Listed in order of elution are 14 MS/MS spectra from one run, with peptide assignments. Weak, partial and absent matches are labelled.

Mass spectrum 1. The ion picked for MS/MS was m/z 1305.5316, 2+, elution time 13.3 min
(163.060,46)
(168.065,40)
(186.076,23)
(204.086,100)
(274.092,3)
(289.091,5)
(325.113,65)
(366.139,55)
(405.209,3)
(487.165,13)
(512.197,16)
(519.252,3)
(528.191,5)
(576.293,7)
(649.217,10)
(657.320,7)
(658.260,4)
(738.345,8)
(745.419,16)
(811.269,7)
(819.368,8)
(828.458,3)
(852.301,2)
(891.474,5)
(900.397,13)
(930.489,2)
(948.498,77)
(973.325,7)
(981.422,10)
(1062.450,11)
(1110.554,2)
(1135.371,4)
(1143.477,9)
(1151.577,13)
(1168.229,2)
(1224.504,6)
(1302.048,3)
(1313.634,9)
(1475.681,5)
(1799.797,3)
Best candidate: ILNGSNK plus an N-glycan near 1865 Da; its composition is open
Confidence: 0.90
Runners-up: none
Precursor neutral mass: 2609.049 Da
Identified fragments: 204.086: ox HexNAc; 948.498: Y1; 366.139: ox HexHexNAc; 168.065: ox HexNAc-2H2O; 186.076: ox HexNAc-H2O; 745.419: Y0; 1151.577: Y2; 1313.634: Y3; 738.345: Y4 2+; 819.368: Y5 2+; 657.320: Y3 2+; 576.293: Y2 2+; 528.191: ox Hex2HexNAc; 1475.681: Y4; 405.209: y4; 519.252: y5

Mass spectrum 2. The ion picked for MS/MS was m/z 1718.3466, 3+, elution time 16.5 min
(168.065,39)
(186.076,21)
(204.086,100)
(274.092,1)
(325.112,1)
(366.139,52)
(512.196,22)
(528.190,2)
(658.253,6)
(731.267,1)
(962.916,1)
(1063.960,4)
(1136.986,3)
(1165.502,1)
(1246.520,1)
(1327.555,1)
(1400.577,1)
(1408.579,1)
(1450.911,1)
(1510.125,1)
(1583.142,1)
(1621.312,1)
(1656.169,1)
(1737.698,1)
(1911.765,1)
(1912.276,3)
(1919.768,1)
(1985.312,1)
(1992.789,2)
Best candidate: unidentified
Precursor neutral mass: 5152.018 Da

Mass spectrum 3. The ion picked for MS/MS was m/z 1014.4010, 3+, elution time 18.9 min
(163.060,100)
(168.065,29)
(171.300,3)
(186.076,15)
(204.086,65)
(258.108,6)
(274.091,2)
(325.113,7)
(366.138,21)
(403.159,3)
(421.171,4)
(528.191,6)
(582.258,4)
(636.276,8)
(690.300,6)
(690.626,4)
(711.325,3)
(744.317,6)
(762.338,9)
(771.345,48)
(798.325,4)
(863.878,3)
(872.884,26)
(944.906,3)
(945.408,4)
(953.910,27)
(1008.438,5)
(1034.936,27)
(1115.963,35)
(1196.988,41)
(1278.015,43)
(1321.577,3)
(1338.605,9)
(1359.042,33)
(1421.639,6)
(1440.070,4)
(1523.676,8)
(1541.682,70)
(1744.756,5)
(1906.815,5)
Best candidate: EQYIHEN(+1702.58)YSR
Confidence: 0.90
Runners-up: none
Cleavages seen: 2 of 9 | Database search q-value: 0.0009 | Precursor neutral mass: 3040.181 Da
Identified fragments: 1541.682: Y1; 204.086: ox HexNAc; 771.345: Y1 2+; 1115.963: Y5 2+; 168.065: ox HexNAc-2H2O; 953.910: Y3 2+; 1034.936: Y4 2+; 872.884: Y2 2+; 366.138: ox HexHexNAc; 186.076: ox HexNAc-H2O; 1338.605: Y0; 636.276: Y3 3+; 690.300: Y4 3+; 744.317: Y5 3+; 258.108: b2; 528.191: ox Hex2HexNAc; 1906.815: Y3; 1744.756: Y2; 582.258: Y2 3+; 421.171: b3; 403.159: b3-H2O

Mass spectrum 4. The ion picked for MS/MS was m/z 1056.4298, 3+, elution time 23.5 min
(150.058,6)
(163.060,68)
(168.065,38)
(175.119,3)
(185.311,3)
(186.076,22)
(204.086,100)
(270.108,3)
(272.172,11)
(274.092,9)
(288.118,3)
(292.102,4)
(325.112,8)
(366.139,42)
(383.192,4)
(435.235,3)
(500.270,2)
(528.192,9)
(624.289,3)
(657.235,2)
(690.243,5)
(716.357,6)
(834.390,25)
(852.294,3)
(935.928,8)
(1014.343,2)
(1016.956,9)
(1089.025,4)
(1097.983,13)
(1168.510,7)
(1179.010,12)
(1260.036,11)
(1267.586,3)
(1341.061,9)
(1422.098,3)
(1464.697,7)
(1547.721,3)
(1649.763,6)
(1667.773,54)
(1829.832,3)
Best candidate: EASIVGENETYPR carrying about 1703 Da of N-glycan of unsettled composition
Confidence: 0.90
Runners-up: none
Precursor neutral mass: 3166.268 Da
Identified fragments: 204.086: ox HexNAc; 1667.773: Y1; 366.139: ox HexHexNAc; 168.065: ox HexNAc-2H2O; 834.390: Y1 2+; 186.076: ox HexNAc-H2O; 1097.983: Y4 2+; 1179.010: Y5 2+; 272.172: y2; 1016.956: Y3 2+; 528.192: ox Hex2HexNAc; 935.928: Y2 2+; 1464.697: Y0; 383.192: b4-H2O; 435.235: y3; 270.108: b3-H2O; 288.118: b3; 175.119: y1; 500.270: b5

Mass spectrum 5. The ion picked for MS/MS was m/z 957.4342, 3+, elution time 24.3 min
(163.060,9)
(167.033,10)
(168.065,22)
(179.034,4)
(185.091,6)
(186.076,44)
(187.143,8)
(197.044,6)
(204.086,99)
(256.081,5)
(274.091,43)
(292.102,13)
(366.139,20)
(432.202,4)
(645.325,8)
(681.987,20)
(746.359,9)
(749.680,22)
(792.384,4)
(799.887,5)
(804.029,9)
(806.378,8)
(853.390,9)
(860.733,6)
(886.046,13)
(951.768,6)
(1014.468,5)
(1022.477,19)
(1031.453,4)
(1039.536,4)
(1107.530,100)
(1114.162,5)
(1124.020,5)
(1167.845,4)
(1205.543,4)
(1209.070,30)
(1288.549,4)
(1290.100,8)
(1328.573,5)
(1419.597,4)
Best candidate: not identified
Precursor neutral mass: 2869.281 Da

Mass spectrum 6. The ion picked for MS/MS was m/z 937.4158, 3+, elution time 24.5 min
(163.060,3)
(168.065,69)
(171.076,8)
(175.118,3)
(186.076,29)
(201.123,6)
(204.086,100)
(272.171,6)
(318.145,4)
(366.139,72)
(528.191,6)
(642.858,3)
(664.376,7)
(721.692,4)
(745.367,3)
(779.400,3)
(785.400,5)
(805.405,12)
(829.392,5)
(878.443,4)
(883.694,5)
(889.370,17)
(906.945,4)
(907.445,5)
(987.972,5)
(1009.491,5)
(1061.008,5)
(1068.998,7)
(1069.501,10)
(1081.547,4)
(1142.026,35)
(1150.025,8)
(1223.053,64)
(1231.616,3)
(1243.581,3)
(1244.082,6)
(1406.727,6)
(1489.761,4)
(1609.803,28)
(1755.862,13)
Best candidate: GLN(+1403.51)LTEDTYKPR
Confidence: 0.90
Runners-up: none
Cleavages seen: 5 of 11 | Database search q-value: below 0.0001 | Precursor neutral mass: 2809.226 Da
Identified fragments: 204.086: ox HexNAc; 366.139: ox HexHexNAc; 168.065: ox HexNAc-2H2O; 186.076: ox HexNAc-H2O; 1609.803: Y1; 1755.862: Y1+Fuc; 805.405: Y1 2+; 1069.501: Y4 2+ M+1; 1150.025: Y5 2+; 664.376: y5; 1068.998: Y4 2+; 1406.727: Y0; 272.171: y2; 528.191: ox Hex2HexNAc; 907.445: Y2 2+ M+1; 1009.491: y8; 987.972: Y3 2+; 906.945: Y2 2+; 779.400: y6; 175.118: y1

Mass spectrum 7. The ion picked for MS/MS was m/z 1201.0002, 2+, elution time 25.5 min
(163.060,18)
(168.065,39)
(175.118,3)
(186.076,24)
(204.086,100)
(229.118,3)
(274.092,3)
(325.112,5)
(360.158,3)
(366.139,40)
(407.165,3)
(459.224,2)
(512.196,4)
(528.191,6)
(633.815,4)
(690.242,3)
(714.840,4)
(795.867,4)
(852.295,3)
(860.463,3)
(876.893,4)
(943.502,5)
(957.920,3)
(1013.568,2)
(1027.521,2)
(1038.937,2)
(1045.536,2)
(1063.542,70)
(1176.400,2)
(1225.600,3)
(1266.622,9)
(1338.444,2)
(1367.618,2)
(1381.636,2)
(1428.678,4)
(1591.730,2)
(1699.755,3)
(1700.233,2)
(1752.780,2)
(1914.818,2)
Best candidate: DLMVINR with an N-glycan of about 1541 Da, composition not settled
Confidence: 0.90
Runners-up: none
Precursor neutral mass: 2399.986 Da
Identified fragments: 204.086: ox HexNAc; 1063.542: Y1; 366.139: ox HexHexNAc; 168.065: ox HexNAc-2H2O; 186.076: ox HexNAc-H2O; 1266.622: Y2; 528.191: ox Hex2HexNAc; 1428.678: Y3; 876.893: Y5 2+; 714.840: Y3 2+; 633.815: Y2 2+; 795.867: Y4 2+; 175.118: y1; 360.158: b3; 860.463: Y0; 229.118: b2; 459.224: b4; 1752.780: Y5

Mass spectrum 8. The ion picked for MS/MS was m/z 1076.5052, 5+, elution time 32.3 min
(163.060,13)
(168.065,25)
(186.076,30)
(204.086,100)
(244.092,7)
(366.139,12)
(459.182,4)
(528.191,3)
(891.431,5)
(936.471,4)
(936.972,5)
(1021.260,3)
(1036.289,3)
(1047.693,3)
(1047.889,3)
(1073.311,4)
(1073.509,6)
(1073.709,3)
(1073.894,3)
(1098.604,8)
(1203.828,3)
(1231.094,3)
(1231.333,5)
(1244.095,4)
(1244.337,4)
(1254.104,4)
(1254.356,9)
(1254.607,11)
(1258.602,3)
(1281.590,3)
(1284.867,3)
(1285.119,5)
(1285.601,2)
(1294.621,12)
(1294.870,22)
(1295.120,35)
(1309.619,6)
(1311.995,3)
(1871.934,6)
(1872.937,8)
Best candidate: no confident match
Precursor neutral mass: 5377.490 Da

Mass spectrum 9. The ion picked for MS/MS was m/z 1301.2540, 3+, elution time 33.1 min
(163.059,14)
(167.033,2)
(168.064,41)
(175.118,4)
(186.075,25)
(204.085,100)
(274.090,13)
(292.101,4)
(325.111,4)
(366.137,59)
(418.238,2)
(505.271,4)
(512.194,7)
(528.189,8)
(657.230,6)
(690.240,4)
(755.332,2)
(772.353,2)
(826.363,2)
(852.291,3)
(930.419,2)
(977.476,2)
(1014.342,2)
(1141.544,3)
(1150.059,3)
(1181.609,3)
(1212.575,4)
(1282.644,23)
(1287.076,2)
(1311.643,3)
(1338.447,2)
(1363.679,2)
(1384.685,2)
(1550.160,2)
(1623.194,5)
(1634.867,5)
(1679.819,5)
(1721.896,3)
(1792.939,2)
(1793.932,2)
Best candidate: unassigned
Precursor neutral mass: 3900.740 Da

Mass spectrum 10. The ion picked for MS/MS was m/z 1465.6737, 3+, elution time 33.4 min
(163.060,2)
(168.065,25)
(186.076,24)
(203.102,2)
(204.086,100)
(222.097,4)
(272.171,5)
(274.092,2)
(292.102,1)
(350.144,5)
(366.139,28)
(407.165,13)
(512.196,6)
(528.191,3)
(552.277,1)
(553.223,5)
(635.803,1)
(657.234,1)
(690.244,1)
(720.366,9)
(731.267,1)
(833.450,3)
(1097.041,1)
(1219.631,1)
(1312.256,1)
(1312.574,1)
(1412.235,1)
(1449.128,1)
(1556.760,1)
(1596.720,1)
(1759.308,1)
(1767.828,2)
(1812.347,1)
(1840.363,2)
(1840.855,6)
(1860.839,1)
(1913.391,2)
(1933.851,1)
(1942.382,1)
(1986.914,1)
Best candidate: not identified
Precursor neutral mass: 4393.999 Da

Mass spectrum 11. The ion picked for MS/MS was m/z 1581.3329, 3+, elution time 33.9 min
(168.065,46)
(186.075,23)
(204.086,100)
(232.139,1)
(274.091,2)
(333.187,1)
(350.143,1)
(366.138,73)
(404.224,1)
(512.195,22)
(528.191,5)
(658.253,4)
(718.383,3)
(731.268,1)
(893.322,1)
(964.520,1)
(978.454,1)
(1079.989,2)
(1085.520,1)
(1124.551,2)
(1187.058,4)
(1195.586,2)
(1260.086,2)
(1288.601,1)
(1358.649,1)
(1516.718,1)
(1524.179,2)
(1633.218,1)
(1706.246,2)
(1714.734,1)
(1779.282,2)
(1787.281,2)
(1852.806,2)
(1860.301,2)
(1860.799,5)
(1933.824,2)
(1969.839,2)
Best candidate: ITPNNNGTYAC(+57.02)FVSNLATGR carrying about 2571 Da of N-glycan of unsettled composition, taking the precursor as the M+1 isotope peak
Confidence: 0.90
Runners-up: none
Precursor neutral mass: 4740.977 Da
Identified fragments: 204.086: ox HexNAc; 366.138: ox HexHexNAc; 168.065: ox HexNAc-2H2O; 186.075: ox HexNAc-H2O; 512.195: ox HexHexNAcFuc; 528.191: ox Hex2HexNAc; 1187.058: Y1 2+; 718.383: y7; 274.091: ox NeuAc-H2O; 1195.586: y11; 1124.551: y10; 1260.086: Y1+Fuc 2+; 333.187: y3; 232.139: y2; 1516.718: y14; 404.224: y4; 1085.520: Y0 2+; 1358.649: y12; 964.520: y9; 978.454: y18 2+; 1288.601: Y2 2+

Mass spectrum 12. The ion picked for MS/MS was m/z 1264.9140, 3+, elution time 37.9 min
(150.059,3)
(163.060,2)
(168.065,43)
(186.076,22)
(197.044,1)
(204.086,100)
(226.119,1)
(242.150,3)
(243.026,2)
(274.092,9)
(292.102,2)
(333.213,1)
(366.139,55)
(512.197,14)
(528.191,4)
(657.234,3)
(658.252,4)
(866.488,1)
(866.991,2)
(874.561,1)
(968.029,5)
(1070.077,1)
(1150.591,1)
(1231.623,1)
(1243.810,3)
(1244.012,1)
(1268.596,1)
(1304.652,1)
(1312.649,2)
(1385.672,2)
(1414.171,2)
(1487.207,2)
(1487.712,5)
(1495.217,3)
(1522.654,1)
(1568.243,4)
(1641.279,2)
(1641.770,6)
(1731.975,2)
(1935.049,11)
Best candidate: LQLSNGN(+2059.73)MTLTLLSVK isolated at M+1
Confidence: 0.90
Runners-up: none
Cleavages seen: 3 of 15 | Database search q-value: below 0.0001 | Precursor neutral mass: 3791.720 Da (M+1 peak)
Identified fragments: 204.086: ox HexNAc; 366.139: ox HexHexNAc; 168.065: ox HexNAc-2H2O; 186.076: ox HexNAc-H2O; 512.197: ox HexHexNAcFuc; 1935.049: Y1; 274.092: ox NeuAc-H2O; 968.029: Y1 2+; 528.191: ox Hex2HexNAc; 657.234: ox HexHexNAcNeuAc; 242.150: b2; 1312.649: Y5 2+; 292.102: ox NeuAc; 1731.975: Y0; 866.991: Y0 2+ M+1; 333.213: y3; 866.488: Y0 2+; 1231.623: Y4 2+; 1150.591: Y3 2+; 874.561: y8

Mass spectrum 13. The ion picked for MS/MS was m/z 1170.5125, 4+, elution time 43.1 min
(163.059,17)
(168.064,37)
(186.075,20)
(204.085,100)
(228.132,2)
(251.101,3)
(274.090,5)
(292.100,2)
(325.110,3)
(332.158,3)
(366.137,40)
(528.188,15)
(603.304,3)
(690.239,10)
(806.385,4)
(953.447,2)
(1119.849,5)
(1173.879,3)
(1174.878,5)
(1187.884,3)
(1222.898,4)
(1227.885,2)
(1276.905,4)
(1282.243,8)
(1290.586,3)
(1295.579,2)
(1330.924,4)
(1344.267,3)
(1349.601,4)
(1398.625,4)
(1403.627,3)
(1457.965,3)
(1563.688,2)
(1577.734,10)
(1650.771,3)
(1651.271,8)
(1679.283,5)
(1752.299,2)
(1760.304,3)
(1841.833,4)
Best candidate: no peptide assigned
Precursor neutral mass: 4678.021 Da

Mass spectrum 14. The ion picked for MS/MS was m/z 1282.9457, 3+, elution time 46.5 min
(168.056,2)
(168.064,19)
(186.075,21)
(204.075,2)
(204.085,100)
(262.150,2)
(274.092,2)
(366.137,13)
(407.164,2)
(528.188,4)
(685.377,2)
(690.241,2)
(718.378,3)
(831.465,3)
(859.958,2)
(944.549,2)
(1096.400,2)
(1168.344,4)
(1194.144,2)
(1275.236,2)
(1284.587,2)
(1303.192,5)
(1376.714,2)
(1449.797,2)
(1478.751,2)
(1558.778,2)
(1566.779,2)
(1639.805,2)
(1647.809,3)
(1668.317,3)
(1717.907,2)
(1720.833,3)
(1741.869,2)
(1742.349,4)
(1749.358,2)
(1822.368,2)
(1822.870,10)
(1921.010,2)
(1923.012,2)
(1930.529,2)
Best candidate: LSLLEEPGNGTFTVILNQLTSR plus an N-glycan near 1445 Da; its composition is open
Confidence: 0.90
Runners-up: none
Precursor neutral mass: 3845.815 Da
Identified fragments: 204.085: ox HexNAc; 186.075: ox HexNAc-H2O; 168.064: ox HexNAc-2H2O; 366.137: ox HexHexNAc; 1303.192: Y1 2+; 528.188: ox Hex2HexNAc; 718.378: y6; 831.465: y7; 1647.809: Y5 2+; 944.549: y8; 1566.779: Y4 2+; 1449.797: y13; 685.377: b6; 262.150: y2; 1717.907: y16

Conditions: Proteolysis was carried out with trypsin. Ion dissociation was performed by HCD.